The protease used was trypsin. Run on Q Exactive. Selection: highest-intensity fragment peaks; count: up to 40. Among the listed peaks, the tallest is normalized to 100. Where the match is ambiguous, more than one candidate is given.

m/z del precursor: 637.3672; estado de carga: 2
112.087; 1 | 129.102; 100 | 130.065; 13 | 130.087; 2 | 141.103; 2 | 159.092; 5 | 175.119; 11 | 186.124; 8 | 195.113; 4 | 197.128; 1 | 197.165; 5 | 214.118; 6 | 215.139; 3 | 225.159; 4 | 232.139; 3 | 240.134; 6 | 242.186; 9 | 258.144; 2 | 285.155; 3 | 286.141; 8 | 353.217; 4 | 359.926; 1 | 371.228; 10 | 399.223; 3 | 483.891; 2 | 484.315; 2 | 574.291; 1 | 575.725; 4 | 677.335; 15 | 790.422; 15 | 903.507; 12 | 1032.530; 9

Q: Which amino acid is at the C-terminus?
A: Arginine (R)

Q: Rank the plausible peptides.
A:
1) LKEILSTWQR | 99%

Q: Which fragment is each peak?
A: 112.087 [imm(R-NH3)], 159.092 [imm(W)], 175.119 [y1], 225.159 [b2-NH3], 242.186 [b2], 353.217 [b3-H2O], 371.228 [b3], 484.315 [b4], 677.335 [y5], 790.422 [y6], 903.507 [y7]

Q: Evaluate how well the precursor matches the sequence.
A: Calculation gives m/z 637.3668, hence an error of +0.6 ppm.

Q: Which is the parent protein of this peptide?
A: Alpha,alpha-phosphotrehalase (treC, A0A0B6ACR6), residues 304 to 313.

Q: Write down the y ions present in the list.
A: y1, y5, y6 and y7.

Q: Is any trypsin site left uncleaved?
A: The enzyme failed to cut after K2, giving a count of 1.